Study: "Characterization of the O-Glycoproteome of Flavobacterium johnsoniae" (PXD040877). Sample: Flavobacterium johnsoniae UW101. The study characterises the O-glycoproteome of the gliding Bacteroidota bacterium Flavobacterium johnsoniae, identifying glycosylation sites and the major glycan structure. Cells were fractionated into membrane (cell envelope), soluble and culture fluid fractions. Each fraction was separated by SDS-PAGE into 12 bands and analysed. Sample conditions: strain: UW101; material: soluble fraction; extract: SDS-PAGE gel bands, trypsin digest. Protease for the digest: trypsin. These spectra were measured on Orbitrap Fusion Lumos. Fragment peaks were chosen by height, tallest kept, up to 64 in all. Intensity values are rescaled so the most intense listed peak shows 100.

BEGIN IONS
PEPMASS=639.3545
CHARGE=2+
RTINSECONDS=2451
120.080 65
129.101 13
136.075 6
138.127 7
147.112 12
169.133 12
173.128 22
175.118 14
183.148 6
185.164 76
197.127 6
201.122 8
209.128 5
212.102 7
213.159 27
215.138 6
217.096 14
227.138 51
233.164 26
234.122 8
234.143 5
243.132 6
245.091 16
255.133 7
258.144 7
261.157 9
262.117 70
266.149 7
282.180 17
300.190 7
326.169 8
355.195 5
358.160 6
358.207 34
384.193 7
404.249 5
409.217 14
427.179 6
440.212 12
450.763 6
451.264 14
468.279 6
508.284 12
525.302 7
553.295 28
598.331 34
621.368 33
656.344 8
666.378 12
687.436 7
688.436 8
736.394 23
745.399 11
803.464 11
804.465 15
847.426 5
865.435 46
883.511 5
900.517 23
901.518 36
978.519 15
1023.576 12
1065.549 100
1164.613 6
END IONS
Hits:
1) LVSIEDLVAYR (99%)
Modified residues: none
Chemical formula: C58H96N14O18
Theoretical neutral mass: 1276.7027 Da
Precursor error: -6.5 ppm
Bonds covered: 9 of 10
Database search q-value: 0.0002
Precursor neutral mass: 1276.694 Da
Order not fixed by the main ion series: A9-Y10
Ion assignments:
1065.549 y9
185.164 a2
865.435 y7
621.368 y5
213.159 b2
736.394 y6
282.180 b3-H2O
978.519 y8
409.217 y3
175.118 y1
508.284 y4
300.190 b3
136.075 imm Y
1164.613 y10
358.160 IED internal
847.426 y7-H2O